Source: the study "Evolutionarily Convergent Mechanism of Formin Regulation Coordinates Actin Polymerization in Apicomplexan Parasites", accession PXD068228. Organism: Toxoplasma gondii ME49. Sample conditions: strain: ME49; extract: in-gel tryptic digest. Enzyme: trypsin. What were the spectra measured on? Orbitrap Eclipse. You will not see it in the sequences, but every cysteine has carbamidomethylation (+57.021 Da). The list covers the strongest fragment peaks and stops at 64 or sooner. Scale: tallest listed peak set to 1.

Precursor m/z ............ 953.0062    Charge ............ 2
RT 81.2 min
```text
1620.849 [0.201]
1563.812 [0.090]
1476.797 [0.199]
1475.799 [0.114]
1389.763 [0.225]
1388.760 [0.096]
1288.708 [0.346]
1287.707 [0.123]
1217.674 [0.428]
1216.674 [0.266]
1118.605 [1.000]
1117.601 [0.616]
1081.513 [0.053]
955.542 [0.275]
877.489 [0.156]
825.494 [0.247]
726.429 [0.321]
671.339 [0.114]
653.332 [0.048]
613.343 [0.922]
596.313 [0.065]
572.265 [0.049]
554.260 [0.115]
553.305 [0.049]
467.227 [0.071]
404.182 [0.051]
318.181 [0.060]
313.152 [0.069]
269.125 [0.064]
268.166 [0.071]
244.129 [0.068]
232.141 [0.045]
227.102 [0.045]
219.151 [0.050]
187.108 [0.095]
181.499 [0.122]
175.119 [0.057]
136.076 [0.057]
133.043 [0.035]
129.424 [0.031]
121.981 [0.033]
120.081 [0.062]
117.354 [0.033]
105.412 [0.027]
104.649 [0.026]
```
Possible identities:
1. VSVGSSTAVYEVLPGNIGR (prob. 99%)
Error: -1.3 ppm
Explained intensity: 49%
Protein match: Transmembrane protein (TGME49_253370, S8GTD8)
Position in protein: 163-181
Taxon: Toxoplasma gondii
Precursor neutral mass: 1903.998 Da
Fragment assignments:
imm. Y	136.08
y1	175.12
b2	187.11
y2	232.14
int SVG	244.13
b3-H2O	268.17
int PGN	269.13
y6-NH3	596.31
y6	613.34
b8-H2O	671.34
y7	726.43
y8	825.49
y10	1117.60
y11	1216.67
y12	1287.71
y13	1388.76
y14	1475.80
y14 13C	1476.80